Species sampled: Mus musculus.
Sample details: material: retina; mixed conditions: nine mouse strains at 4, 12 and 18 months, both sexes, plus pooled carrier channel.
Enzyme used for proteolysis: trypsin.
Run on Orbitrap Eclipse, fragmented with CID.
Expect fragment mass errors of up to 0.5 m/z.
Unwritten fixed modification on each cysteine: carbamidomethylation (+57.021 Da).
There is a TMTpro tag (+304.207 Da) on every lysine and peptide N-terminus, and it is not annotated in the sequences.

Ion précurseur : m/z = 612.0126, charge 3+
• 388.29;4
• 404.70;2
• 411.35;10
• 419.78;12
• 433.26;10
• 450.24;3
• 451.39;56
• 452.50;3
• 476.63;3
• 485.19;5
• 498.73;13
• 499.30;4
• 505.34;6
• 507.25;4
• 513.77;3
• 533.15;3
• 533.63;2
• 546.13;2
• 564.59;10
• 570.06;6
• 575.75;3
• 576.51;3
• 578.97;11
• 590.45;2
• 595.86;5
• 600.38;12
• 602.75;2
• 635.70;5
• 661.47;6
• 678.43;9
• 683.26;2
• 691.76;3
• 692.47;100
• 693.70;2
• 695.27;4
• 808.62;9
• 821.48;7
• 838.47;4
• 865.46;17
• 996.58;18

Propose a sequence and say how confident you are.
{"YLNLGMCNLK": "fairly confident"}

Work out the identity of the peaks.
y4++ = 419.78, b5++ or y1-H2O+ = 433.26, y1+ = 451.39, y1+ isotope = 452.50, y5++ = 485.19, b6++ = 498.73, y6++ = 513.77, y2+ = 564.59, b7++ = 578.97, y3-NH3+ = 661.47, y3+ = 678.43, b9++ = 692.47, b3+ = 695.27, b4+ = 808.62, y4-NH3+ = 821.48, y4+ = 838.47, b5+ = 865.46, b6+ = 996.58

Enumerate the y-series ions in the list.
y1, y2, y3, y4, y5 and y6.